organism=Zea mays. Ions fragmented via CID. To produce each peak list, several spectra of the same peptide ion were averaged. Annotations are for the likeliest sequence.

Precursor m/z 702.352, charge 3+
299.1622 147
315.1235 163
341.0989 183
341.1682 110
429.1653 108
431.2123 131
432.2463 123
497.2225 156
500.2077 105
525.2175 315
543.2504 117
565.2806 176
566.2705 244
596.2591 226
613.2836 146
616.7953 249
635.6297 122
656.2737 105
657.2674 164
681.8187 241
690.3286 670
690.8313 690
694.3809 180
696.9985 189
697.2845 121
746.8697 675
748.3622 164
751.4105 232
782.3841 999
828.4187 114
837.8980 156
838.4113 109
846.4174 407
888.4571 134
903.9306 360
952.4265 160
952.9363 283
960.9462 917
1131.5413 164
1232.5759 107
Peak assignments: 432.2463 is y4, 694.3809 is y6 +YV, 751.4105 is y7 +G, 888.4571 is y8 +H, 1131.5413 is y11 +GEG, 566.2705 is y11^2+, 1232.5759 is y12 +T, 616.7953 is y12^2+, 690.3286 is y13^2+ +F, 746.8697 is y14^2+ +I, 782.3841 is y15^2+ +A, 846.4174 is y16^2+ +Q, 903.9306 is y17^2+ +D, 960.9462 is y18^2+ +N, 299.1622 is b3 +ALN, 613.2836 is b6 +DQA, 681.8187 is y13-NH3^2+, 837.8980 is y16-NH3^2+, 952.4265 is y18-NH3^2+, 525.2175 is b5-NH3, 596.2591 is b6-NH3, 315.1235 is int. DQA, 429.1653 is int. NDQA, 690.8313 is y13^2+ isotope, 838.4113 is y16-NH3^2+ isotope, 952.9363 is y18-NH3^2+ isotope
Possible identities: {"ALNDQAIFTGEGHGYVSAVR": "99%"}
PTMs: none
Elemental formula: C92H141N27O30
Backbone bonds with an ion: 12 of 19
Order taken from the database: A1-L2, G10-G12, Y15-V16, S17-R20